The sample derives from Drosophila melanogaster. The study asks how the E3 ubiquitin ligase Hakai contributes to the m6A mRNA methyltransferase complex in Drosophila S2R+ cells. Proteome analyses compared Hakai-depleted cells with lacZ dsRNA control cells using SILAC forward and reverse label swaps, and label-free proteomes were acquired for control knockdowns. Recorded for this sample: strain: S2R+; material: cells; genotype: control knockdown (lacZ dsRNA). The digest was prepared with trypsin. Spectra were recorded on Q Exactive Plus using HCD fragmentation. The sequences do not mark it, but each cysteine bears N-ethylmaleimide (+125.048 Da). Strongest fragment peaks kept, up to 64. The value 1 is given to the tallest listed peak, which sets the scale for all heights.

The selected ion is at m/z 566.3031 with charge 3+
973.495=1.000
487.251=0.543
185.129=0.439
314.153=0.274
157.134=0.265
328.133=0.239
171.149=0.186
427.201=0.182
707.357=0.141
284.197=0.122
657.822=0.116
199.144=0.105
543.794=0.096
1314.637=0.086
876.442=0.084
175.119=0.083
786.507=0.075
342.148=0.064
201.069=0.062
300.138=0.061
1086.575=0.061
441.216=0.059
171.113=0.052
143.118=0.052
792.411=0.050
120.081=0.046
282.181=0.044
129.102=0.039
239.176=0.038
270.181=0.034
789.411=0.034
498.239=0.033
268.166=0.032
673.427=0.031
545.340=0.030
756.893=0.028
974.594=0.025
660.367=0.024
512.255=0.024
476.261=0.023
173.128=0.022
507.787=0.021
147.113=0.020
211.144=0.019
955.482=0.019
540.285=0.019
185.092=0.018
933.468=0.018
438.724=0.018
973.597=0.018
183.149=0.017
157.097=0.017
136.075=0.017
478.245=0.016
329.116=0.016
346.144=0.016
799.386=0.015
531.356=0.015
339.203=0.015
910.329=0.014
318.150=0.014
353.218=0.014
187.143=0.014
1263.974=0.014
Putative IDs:
#1 IAVVCIPSEDELKR, probability 0.99
Chemical formula: C74H125N19O24S | Calculated mass: 1695.8866 Da | Neutral mass: 1695.887 Da | Order taken from the database: E11-K13
Matched peaks: 175.12: y1, 545.34: y4, 660.37: y5, 789.41: y6, 876.44: y7, 438.72: y7 2+, 973.50: y8, 487.25: y8 2+, 1086.58: y9, 543.79: y9 2+, 1314.64: y10, 657.82: y10 2+, 707.36: y11 2+, 756.89: y12 2+, 792.41: y13 2+, 185.13: b2, 284.20: b3, 955.48: y8-H2O, 478.25: y8-H2O 2+, 157.13: a2, 143.12: AV-CO internal, 157.10: PS-CO internal, 171.11: AV internal, 171.15: VV-CO internal, 183.15: IP-CO internal, 185.09: PS internal, 199.14: VV internal, 211.14: IP internal, 270.18: AVV internal, 300.14: VC-CO internal, 314.15: CI-CO internal, 328.13: VC internal, 342.15: CI internal, 427.20: VVC internal, 441.22: VCI internal, 498.24: AVVC internal, 540.29: VVCI internal